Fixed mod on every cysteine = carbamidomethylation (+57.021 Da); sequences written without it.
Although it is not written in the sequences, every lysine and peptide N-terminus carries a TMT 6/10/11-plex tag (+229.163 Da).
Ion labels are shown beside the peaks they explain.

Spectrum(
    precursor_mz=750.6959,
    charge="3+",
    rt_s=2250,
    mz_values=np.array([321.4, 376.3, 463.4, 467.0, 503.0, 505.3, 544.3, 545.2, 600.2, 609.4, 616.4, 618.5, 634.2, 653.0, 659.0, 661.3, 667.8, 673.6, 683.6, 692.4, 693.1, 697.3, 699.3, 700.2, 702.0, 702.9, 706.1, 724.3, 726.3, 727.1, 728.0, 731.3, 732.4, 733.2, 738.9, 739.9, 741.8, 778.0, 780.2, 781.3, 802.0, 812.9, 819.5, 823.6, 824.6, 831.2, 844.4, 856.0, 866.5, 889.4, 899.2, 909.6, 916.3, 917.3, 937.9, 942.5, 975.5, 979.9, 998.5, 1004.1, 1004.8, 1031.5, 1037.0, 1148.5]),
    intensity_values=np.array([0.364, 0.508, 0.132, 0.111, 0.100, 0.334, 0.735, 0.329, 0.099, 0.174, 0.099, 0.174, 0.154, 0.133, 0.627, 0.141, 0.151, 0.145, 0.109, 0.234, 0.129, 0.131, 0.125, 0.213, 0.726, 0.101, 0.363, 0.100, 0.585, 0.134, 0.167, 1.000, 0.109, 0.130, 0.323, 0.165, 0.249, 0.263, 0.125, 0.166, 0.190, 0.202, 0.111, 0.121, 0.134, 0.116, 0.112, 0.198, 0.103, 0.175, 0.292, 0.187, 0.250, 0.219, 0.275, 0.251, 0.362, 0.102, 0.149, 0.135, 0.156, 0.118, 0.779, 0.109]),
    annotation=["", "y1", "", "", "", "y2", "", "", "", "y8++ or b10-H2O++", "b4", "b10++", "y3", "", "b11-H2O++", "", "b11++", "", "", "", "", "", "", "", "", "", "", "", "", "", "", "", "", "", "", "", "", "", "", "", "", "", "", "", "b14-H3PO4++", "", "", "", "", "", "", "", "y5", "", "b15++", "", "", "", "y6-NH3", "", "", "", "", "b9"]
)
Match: VSVTTNTTDSVS(+79.97)DEEK
Confidence in the match: high
Modifications: phosphorylation on S12
Chemical formula: C84[13C]8H155N20[15N]2O40P
Mass error: -2.6 ppm
Share of listed intensity explained: 21%
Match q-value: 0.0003
From protein: Dual E2 ubiquitin-conjugating enzyme/E3 ubiquitin-protein ligase BIRC6 (BIRC6, Q9NR09)
Position in protein: 2944-2959
Order not fixed by the main ion series: V1-T4, T5-D9, S12-D13

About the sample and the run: The sample material stems from Homo sapiens. Sample conditions: strain: HEK293T; material: cells; extract: phosphopeptide enrichment (Fe-NTA); fraction: 4. Proteins were digested with trypsin. Precursors were fragmented using CID; instrument: Orbitrap Fusion Lumos. MS2 resolution: low (0.5 m/z tolerance).